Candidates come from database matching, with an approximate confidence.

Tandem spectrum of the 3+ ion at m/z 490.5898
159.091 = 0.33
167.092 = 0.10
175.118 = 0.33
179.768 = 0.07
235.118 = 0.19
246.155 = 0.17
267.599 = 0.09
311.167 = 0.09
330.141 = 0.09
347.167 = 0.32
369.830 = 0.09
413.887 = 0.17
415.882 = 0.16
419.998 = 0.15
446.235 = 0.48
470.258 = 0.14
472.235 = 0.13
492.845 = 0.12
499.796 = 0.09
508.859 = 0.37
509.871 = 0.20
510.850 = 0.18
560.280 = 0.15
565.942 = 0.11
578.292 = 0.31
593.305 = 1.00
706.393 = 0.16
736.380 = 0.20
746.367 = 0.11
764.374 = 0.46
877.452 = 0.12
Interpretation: HPTLEWIFVGDR (99%)
Calculated mass: 1468.7463 Da | Mass error: +0.9 ppm | Matched intensity: 63% | Bonds covered: 7 of 11 | Neutral mass: 1468.748 Da | Order not shown by the fragments: H1-P2, T3-E5, G10-D11
Assignments:
159.091 → imm(W)
175.118 → y1
235.118 → b2
330.141 → y3-17
347.167 → y3
446.235 → y4
560.280 → b5-18
578.292 → b5
593.305 → y5
706.393 → y6
736.380 → a6
746.367 → b6-18
764.374 → b6
877.452 → b7

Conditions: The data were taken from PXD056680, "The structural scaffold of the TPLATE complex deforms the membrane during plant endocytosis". The sample under study is from Arabidopsis thaliana. Digest: trypsin.